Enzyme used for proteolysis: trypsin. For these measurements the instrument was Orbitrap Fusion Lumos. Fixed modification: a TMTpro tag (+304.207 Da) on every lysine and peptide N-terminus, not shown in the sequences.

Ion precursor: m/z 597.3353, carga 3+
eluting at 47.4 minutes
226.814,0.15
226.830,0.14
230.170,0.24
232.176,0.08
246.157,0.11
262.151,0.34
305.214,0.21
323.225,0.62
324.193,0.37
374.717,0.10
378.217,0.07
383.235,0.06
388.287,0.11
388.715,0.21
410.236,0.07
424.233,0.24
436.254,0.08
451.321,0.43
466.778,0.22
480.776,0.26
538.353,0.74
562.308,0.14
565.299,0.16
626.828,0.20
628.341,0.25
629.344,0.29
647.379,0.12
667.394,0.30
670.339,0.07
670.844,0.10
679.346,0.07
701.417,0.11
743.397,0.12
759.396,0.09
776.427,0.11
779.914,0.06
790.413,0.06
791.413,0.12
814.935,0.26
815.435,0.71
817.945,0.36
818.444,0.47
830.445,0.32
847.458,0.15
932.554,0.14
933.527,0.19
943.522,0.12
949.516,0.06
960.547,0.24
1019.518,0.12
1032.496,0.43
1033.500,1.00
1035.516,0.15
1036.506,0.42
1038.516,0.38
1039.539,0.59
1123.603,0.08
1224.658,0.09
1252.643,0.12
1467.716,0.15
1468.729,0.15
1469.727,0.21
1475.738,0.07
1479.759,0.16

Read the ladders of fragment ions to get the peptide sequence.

Precursor m/z = 597.3353, charge = 3+, neutral mass = 1788.984 Da.

y ladder as read from the C-terminus, with water plus a proton (19.018) as the base:
y1 451.321: +432.303 = K(+304.21)
y2 538.353: +87.032 = S
y3 667.394: +129.041 = E
Going from the last y ion to the whole peptide (MH+): 1122.60 = an open gap

Here is the b series, read from the N-terminus and starting from a proton (1.007):
b? 647.379: +646.372 = a gap that fits R + W, after taking off the terminal +304.21 (order open)
b? 776.427: +129.048 = E
b? 847.458: +71.031 = A
b? 960.547: +113.089 = L/I
b? 1123.603: +163.056 = Y
b? 1252.643: +129.040 = E
The gap from the last b ion to the whole peptide (MH+, less water) is 519.34, which corresponds to a gap that fits K(+304.21) + S (order open)

Sequence with mass gaps: {646.372}EALYESK. Leu and Ile weigh the same, so both are written L.

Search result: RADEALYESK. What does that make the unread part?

646.372 = (tmtpro)-RAD (calculated 646.372)
Total: 1788.987 Da calculated, 1788.984 Da from the precursor.

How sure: firm, 99%
Explained peaks: {"305.21": "cleaved tag", "324.19": "b3++", "388.72": "b4++", "424.23": "b5++", "451.32": "y1+", "480.78": "b6++", "538.35": "y2+", "562.31": "b7++", "626.83": "b8++", "647.38": "b3+", "667.39": "y3+", "670.34": "b9++", "670.84": "b9++ isotope", "759.40": "b4-NH3+", "776.43": "b4+", "847.46": "b5+", "932.55": "a6+", "943.52": "b6-NH3+", "960.55": "b6+", "1123.60": "b7+", "1224.66": "a8+", "1252.64": "b8+"}